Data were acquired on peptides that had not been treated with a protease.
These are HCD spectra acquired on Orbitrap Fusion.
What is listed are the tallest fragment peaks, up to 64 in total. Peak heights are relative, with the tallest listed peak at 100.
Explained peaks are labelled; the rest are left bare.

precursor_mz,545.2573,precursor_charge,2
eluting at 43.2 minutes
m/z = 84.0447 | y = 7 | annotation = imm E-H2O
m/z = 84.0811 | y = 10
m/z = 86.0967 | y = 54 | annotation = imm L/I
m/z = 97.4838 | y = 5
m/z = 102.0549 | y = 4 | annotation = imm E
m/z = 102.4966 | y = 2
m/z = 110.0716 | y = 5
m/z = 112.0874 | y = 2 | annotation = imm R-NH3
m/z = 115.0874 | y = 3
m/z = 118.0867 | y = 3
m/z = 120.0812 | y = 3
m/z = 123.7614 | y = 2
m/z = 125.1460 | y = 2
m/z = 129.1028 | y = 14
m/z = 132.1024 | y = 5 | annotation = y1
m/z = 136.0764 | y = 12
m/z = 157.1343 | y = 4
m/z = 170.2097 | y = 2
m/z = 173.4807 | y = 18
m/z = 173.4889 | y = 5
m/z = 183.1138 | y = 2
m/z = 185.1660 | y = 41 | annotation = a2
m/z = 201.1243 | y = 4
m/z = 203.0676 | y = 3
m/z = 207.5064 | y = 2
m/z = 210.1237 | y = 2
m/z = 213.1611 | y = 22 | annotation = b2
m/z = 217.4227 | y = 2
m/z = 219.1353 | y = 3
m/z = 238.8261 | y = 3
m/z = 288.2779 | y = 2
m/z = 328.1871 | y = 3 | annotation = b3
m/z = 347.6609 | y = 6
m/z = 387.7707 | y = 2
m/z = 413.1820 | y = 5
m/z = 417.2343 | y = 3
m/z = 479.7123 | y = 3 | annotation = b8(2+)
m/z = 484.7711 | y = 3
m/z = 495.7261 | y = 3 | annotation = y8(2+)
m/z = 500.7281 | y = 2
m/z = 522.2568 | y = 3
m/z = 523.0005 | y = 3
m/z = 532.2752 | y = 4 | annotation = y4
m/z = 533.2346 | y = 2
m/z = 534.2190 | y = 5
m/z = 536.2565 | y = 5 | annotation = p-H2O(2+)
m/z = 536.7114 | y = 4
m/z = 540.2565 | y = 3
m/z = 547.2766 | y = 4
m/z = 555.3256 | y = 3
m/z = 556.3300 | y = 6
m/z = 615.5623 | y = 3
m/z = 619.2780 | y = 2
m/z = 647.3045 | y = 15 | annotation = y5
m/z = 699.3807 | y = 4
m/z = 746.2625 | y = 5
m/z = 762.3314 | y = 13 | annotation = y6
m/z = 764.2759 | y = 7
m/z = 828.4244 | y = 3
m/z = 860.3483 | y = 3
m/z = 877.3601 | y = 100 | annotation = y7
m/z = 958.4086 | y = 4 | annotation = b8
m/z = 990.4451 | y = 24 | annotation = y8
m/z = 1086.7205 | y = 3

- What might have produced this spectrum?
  {"VLDDDREDL": "99%"}

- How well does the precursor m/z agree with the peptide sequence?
  That is an error of +1.3 ppm, since the calculated m/z is 545.2566.